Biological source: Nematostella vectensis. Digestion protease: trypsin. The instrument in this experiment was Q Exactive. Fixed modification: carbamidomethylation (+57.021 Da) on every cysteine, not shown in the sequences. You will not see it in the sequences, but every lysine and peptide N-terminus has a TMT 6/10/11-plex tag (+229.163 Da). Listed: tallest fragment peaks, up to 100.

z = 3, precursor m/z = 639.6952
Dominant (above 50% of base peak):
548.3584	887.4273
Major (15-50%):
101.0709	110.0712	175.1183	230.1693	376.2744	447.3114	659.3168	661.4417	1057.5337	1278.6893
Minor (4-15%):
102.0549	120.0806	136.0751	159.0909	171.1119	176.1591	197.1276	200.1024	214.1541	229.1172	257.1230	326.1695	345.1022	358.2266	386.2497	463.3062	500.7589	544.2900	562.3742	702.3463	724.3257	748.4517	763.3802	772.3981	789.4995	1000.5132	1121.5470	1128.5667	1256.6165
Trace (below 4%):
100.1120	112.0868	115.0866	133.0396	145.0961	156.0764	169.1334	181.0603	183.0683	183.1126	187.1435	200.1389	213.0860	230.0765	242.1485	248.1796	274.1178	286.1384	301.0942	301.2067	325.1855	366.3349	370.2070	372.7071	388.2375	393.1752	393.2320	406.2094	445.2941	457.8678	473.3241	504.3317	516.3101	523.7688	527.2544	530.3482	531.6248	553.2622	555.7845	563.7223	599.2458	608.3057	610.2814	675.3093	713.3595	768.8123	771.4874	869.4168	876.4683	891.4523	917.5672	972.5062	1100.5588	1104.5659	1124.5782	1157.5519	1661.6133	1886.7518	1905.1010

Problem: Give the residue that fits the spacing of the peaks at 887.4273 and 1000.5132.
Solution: The interval measures 113.0859 and matches leucine or isoleucine (L/I), residue mass 113.0841.

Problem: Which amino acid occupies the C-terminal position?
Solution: The residue is lysine (K).

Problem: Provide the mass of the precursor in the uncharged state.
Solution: By the relation M = (m/z − 1.00728) × 3, M is 1916.064 Da.

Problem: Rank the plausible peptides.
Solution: QGEDIDIGAQITAK
Confidence in the match: 0.99

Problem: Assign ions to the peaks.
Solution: 887.4273 -> b6, 548.3584 -> y3, 376.2744 -> y1, 447.3114 -> y2, 659.3168 -> b4, 230.1693 -> cleaved tag, 661.4417 -> y4, 101.0709 -> imm Q, 1057.5337 -> b8, 772.3981 -> b5, 1000.5132 -> b7, 1128.5667 -> b9, 200.1024 -> internal AQ, 229.1172 -> internal DI, 789.4995 -> y5, 257.1230 -> internal GAQ, 544.2900 -> b3, 171.1119 -> internal IG, 102.0549 -> imm E, 214.1541 -> internal QI-CO, 358.2266 -> b1, 386.2497 -> y5-H2O++, 1256.6165 -> b10, 242.1485 -> internal QI, 286.1384 -> internal DIG, 370.2070 -> internal IGAQ, 869.4168 -> b6-H2O, 771.4874 -> y5-H2O, 530.3482 -> y3-H2O

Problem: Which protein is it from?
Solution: Ig-like domain-containing protein (NEMVEDRAFT_v1g81066, A7RGL9), residues 5 to 18.